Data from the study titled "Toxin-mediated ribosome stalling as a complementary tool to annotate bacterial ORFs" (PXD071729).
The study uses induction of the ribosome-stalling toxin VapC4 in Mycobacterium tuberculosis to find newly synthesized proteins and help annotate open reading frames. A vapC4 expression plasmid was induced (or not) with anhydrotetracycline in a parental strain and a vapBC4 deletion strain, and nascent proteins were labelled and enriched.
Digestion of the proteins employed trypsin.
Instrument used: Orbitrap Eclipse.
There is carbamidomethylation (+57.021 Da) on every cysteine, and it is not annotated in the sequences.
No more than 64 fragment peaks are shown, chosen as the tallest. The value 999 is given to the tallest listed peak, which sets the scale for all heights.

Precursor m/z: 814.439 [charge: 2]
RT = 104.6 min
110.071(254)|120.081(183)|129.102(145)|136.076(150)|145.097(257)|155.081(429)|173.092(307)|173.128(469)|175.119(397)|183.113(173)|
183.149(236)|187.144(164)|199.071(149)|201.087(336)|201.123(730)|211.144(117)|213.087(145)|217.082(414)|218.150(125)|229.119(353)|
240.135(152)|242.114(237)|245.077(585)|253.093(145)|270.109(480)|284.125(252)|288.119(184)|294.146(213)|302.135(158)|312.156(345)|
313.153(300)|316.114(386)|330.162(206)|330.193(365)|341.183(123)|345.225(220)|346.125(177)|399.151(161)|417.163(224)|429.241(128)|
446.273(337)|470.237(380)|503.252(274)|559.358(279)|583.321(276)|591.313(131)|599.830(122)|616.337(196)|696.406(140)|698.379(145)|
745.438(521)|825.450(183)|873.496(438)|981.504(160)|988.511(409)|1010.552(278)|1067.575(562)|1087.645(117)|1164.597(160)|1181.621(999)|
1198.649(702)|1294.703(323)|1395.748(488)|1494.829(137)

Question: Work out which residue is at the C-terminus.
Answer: Lysine (K)

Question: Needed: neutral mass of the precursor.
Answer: That works out to 1626.863 Da: (m/z − 1.00728) × 2.

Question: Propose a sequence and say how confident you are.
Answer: VTGTAPIYEILHDAK - confident

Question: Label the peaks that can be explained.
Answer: 1181.621 is y(10)-NH3, 201.123 is b(2), 1198.649 is y(10), 173.128 is a(2), 988.511 is y(8), 470.237 is y(4), 583.321 is y(5), 503.252 is PIYE internal, 110.071 is immonium H, 616.337 is PIYEI internal, 825.450 is y(7), 183.113 is b(2)-H2O, 240.135 is b(3)-H2O, 136.076 is immonium Y, 129.102 is y(1)-H2O, 696.406 is y(6), 591.313 is y(10)-NH3++, 218.150 is y(2), 341.183 is b(4)-H2O, 599.830 is y(10)++
Apparently also in the isolation window: ATDEAETVEVTINGHQWLTGLR, charge 3, m/z 814.08; its peaks: 173.092 is b(2), 175.119 is y(1), 288.119 is b(3), 345.225 is y(3), 417.163 is b(4), 446.273 is y(4), 559.358 is y(5), 745.438 is y(6), 873.496 is y(7), 1010.552 is y(8), 1067.575 is y(9), 1294.703 is y(11), 1395.748 is y(12), 1494.829 is y(13)